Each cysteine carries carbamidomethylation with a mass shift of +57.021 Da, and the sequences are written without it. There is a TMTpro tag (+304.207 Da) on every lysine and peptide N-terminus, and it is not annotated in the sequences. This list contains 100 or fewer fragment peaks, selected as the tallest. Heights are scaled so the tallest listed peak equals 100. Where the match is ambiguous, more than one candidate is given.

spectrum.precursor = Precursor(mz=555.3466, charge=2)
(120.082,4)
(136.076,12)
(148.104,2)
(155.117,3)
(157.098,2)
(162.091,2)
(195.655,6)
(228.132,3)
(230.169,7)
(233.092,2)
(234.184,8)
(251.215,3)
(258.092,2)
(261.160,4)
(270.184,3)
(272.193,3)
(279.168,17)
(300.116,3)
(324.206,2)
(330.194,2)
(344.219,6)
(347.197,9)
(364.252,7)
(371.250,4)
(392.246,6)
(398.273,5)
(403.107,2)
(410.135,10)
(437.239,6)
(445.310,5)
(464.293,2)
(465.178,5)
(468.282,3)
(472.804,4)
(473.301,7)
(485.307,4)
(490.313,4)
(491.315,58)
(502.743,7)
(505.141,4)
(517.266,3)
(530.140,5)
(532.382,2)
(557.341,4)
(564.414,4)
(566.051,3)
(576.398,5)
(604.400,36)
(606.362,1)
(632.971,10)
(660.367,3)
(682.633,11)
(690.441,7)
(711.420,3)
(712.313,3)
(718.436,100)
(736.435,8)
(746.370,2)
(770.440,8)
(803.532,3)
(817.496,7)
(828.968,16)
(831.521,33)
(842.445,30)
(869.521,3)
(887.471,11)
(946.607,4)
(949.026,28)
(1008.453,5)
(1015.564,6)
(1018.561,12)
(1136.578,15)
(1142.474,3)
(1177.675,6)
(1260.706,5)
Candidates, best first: {"SVINLLF": 0.75}
Measured neutral mass: 1108.679 Da
Peak annotations:
ion	m/z
b4	718.436
b2	491.315
b3	604.400
b5	831.521
y2	279.168
a1	364.252
b2-H2O	473.301
a4	690.441
b1	392.246
a3	576.398
y2-H2O	261.160
immonium F	120.082
a5	803.532
internal IN	228.132

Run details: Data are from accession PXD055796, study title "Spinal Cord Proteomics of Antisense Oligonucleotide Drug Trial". Species of origin: Homo sapiens. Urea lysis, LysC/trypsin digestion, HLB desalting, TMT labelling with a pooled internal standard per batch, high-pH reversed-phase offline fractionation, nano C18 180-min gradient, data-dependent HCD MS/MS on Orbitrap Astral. Experimental condition: run type: fraction series; material: spinal cord tissue; extract: high-pH reversed-phase peptide fraction; fraction: 28. Digestion protease: trypsin. Fragmentation by HCD; spectra measured on Orbitrap Astral.